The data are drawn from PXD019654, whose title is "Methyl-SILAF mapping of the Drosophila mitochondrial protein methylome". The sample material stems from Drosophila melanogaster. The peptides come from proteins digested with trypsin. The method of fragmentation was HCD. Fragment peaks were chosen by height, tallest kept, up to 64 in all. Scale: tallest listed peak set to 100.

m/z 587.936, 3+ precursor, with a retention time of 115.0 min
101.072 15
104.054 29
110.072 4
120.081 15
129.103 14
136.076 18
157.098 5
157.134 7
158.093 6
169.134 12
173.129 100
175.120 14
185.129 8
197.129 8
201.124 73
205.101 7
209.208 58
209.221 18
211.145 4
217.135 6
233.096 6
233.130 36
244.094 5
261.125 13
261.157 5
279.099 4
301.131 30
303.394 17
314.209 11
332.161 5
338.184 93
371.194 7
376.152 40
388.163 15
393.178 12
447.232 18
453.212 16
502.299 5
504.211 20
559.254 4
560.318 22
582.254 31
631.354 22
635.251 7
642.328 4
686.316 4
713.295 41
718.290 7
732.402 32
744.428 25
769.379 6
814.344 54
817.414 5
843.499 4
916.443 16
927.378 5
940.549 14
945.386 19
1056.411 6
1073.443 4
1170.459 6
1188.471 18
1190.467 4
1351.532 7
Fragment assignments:
175.120  y1
338.184  y2
453.212  y3
582.254  y4
713.295  y5
814.344  y6
945.386  y7
1073.443  y8
1188.471  y9
1351.532  y10
201.124  b2
314.209  b3
817.414  b7
158.093  y1-NH3
927.378  y7-H2O
1056.411  y8-NH3
1170.459  y9-H2O
173.129  a2
205.101  internal-MT-CO
211.145  internal-LP
233.096  internal-MT
233.130  internal-PY-CO
244.094  internal-DQ
261.125  internal-PY
279.099  internal-YD
376.152  internal-PYD
504.211  internal-PYDQ
635.251  internal-PYDQM
101.072  Imm-Q
104.054  Imm-M
136.076  Imm-Y
Hits:
1. SLLPYDQMTMEDYR: 99%
Modifications: none; Molecular formula: C76H116N18O26S2; Calculated monoisotopic mass: 1760.7750 Da; Taxon: Drosophila melanogaster
Probably co-isolated: IAEKPDDFLTALNSAR (3+, m/z 587.65): b2 185.129, y4 447.232, y5 560.318, y6 631.354, y7 732.402, b7 769.379, b8 916.443